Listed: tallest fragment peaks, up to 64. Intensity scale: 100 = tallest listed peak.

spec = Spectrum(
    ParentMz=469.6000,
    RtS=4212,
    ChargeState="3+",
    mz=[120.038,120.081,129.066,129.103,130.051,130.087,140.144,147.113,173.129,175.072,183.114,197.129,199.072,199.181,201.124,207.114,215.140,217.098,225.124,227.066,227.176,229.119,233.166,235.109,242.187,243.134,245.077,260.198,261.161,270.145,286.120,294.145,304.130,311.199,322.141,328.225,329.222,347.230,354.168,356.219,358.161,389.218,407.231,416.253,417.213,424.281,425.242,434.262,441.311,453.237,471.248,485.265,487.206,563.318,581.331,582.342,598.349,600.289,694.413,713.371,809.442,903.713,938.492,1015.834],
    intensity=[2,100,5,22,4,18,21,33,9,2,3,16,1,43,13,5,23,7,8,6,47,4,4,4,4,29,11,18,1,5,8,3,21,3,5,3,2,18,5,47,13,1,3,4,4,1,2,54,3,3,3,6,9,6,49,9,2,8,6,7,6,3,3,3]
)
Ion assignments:
m/z 147.113: y1
m/z 260.198: y2
m/z 347.230: y3
m/z 434.262: y4
m/z 581.331: y5
m/z 694.413: y6
m/z 809.442: y7
m/z 938.492: y8
m/z 227.176: b2
m/z 356.219: b3
m/z 598.349: b5
m/z 713.371: b6
m/z 129.103: y1-H2O
m/z 130.087: y1-NH3
m/z 242.187: y2-H2O
m/z 329.222: y3-H2O
m/z 416.253: y4-H2O
m/z 563.318: y5-H2O
m/z 199.181: a2
m/z 328.225: a3
m/z 173.129: int SL-CO
m/z 175.072: int SS
m/z 183.114: int SL-H2O
m/z 201.124: int SL
m/z 207.114: int FS-CO
m/z 215.140: int LE-CO
m/z 217.098: int FS-H2O
m/z 225.124: int LE-H2O
m/z 227.066: int ED-H2O
m/z 229.119: int DL
m/z 233.166: int LF-CO
m/z 235.109: int FS
m/z 243.134: int LE
m/z 245.077: int ED
m/z 261.161: int LF
m/z 304.130: int FSS-H2O
m/z 322.141: int FSS
m/z 358.161: int IED
m/z 471.248: int IEDL
m/z 485.265: int LEIE
m/z 487.206: int EIED
m/z 120.081: immonium F
Top candidate: ILEIEDLFSSLK (0.99)
PTMs: none
Calculated mass: 1405.7704 Da
Error: +5.5 ppm
Share of listed intensity explained: 86%
Cleavages seen: 10 of 11
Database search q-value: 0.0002
Protein: Protein PALS1 (PALS1, Q8N3R9)
Residues: 121-132
Protein's organism: Homo sapiens
Precursor neutral mass: 1405.778 Da

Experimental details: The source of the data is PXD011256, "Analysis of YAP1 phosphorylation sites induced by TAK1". Organism(s): Homo sapiens. Sample details: strain: HEK293T; material: cells; genotype: Flag-YAP with HA-TAK1 overexpression; extract: anti-Flag immunoprecipitate (YAP). Peptides were produced with trypsin as the protease. Acquisition: HCD on LTQ Orbitrap Elite.